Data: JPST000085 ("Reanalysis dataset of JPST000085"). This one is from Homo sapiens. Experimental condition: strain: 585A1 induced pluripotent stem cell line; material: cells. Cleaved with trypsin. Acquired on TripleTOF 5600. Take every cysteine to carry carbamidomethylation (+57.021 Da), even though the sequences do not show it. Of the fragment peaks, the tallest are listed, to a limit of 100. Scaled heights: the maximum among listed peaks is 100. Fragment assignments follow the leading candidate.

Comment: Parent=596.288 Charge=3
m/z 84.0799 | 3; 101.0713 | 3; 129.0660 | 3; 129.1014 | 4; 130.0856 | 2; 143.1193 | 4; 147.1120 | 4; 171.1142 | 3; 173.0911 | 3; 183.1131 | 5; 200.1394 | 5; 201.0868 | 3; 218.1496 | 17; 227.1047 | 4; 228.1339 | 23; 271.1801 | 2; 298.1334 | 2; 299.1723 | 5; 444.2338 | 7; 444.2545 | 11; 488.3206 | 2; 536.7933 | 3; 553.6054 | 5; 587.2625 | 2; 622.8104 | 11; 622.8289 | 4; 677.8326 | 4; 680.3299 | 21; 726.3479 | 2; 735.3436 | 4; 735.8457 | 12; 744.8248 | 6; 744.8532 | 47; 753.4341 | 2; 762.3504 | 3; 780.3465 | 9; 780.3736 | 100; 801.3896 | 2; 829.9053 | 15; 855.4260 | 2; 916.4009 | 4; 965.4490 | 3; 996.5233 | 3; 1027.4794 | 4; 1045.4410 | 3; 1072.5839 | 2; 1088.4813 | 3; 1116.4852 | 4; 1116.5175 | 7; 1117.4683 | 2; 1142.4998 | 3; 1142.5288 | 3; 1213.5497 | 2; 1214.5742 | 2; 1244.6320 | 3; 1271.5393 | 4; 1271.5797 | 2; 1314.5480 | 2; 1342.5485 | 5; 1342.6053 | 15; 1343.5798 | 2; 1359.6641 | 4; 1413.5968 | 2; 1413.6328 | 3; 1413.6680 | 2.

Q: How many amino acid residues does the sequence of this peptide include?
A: 17 residues.

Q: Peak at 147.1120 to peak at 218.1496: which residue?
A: It works out to 71.0376, which fits alanine (A) (residue mass 71.0371).

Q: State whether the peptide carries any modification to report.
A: None to report.

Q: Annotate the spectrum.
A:
  101.0713 a2
  129.0660 b2
  130.0856 y1-NH3
  143.1193 AV-CO internal
  147.1120 y1
  171.1142 AV internal
  200.1394 a3
  201.0868 AE internal
  218.1496 y2
  227.1047 EP internal
  228.1339 b3
  271.1801 a4
  299.1723 b4
  444.2545 y4
  536.7933 y9^2+
  553.6054 y15^3+
  622.8104 y11^2+
  680.3299 y12^2+
  735.8457 y13-H2O^2+
  744.8532 y13^2+
  780.3736 y14^2+
  829.9053 y15^2+
  1072.5839 y9
  1214.5742 b12
  1244.6320 y11
  1342.6053 y12-NH3
  1359.6641 y12

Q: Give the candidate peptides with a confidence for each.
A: GAVAEDGDELRTEPEAK
Certainty: 99%
Other candidates: none